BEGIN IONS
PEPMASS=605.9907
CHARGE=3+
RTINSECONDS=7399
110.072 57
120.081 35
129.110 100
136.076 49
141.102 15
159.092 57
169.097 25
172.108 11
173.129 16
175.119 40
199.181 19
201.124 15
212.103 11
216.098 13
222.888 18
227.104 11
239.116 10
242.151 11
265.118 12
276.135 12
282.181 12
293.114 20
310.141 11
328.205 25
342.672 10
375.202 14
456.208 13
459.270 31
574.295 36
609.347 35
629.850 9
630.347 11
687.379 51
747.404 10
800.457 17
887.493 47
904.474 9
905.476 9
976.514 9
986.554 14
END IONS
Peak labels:
mz,ion
175.119,y(1)
459.270,y(4)
574.295,y(5)
687.379,y(6)
800.457,y(7)
887.493,y(8)
986.554,y(9)
276.135,b(2)
375.202,b(3)
456.208,internal PETQ
120.081,F immonium
Proposed peptide: QFVPETQVSLLDNGLR
Match probability: 0.99
Modified residues: none
Monoisotopic mass: 1814.9527 Da
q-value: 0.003
Source protein: Cytochrome b-c1 complex subunit 1, mitochondrial (UQCRC1, P31930)
Position in protein: 43-58
Specificity: one end was not made by the enzyme
Residues whose order the peaks leave open: Q1-F2, P4-Q7, N13-L15

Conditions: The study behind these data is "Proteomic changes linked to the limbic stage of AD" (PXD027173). The sample is from Homo sapiens. Recorded for this sample: material: brain tissue, entorhinal cortex; clinical group: Alzheimer's disease (Braak stage III-IV); extract: NAS-d3 chemical acetylation, unenriched peptides (global proteome and acetylome). The protein sample was treated with trypsin for digestion. Tandem mass spectra were obtained on Q Exactive HF by means of HCD fragmentation.